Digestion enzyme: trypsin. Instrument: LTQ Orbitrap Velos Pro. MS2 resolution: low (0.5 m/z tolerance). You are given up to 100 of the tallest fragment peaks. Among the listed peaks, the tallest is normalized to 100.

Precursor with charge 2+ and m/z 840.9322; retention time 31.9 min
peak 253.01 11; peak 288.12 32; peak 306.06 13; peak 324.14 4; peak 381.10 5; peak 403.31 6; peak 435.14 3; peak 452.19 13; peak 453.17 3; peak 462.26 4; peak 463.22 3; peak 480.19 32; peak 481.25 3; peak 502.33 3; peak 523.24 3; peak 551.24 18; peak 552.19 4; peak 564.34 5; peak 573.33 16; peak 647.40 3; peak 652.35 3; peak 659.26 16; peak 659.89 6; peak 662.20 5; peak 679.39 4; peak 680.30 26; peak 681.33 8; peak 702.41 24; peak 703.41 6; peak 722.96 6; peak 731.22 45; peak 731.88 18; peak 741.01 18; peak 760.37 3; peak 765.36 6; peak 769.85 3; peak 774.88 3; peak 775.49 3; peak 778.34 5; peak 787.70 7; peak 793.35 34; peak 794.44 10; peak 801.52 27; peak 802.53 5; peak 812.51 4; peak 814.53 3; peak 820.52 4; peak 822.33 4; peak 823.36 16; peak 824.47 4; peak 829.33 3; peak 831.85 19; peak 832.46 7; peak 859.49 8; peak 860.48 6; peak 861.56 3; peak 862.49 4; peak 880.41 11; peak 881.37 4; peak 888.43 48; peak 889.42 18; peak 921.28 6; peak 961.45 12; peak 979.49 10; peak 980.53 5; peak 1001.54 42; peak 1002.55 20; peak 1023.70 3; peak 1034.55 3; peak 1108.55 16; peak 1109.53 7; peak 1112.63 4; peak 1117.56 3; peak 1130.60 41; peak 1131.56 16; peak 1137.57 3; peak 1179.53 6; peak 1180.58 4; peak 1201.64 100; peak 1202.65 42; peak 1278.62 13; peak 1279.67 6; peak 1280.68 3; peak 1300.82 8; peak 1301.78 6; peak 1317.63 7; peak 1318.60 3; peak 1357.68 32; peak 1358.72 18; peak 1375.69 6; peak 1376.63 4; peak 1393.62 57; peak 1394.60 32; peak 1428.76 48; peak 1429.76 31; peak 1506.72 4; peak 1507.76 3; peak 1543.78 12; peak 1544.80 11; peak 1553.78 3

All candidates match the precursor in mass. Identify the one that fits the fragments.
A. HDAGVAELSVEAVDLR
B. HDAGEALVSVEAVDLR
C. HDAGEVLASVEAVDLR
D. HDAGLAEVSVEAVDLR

HDAGVAELSVEAVDLR, listed as A.

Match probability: 0.99
Peak annotations:
- 253.01: b2
- 288.12: y2
- 306.06: b3-H2O
- 324.14: b3
- 381.10: b4
- 403.31: y3
- 452.19: a5
- 462.26: b5-H2O
- 480.19: b5
- 481.25: b5 13C
- 502.33: y4
- 523.24: a6
- 551.24: b6
- 552.19: b6 13C
- 573.33: y5
- 652.35: a7
- 662.20: b7-H2O
- 679.39: y13++
- 680.30: b7
- 681.33: b7 13C
- 702.41: y6
- 703.41: y6 13C
- 765.36: a8
- 775.49: b8-H2O
- 793.35: b8
- 794.44: b8 13C
- 801.52: y7
- 802.53: y7 13C
- 831.85: prec-H2O++
- 862.49: b9-H2O
- 880.41: b9
- 881.37: b9 13C
- 888.43: y8
- 889.42: y8 13C
- 961.45: b10-H2O
- 979.49: b10
- 980.53: b10 13C
- 1001.54: y9
- 1002.55: y9 13C
- 1108.55: b11
- 1109.53: b11 13C
- 1112.63: y10-H2O
- 1130.60: y10
- 1131.56: y10 13C
- 1179.53: b12
- 1180.58: b12 13C
- 1201.64: y11
- 1202.65: y11 13C
- 1278.62: b13
- 1279.67: b13 13C
- 1300.82: y12
- 1301.78: y12 13C
- 1357.68: y13
- 1358.72: y13 13C
- 1375.69: b14-H2O
- 1376.63: b14-H2O 13C
- 1393.62: b14
- 1394.60: b14 13C
- 1428.76: y14
- 1429.76: y14 13C
- 1506.72: b15
- 1507.76: b15 13C
- 1543.78: y15
- 1544.80: y15 13C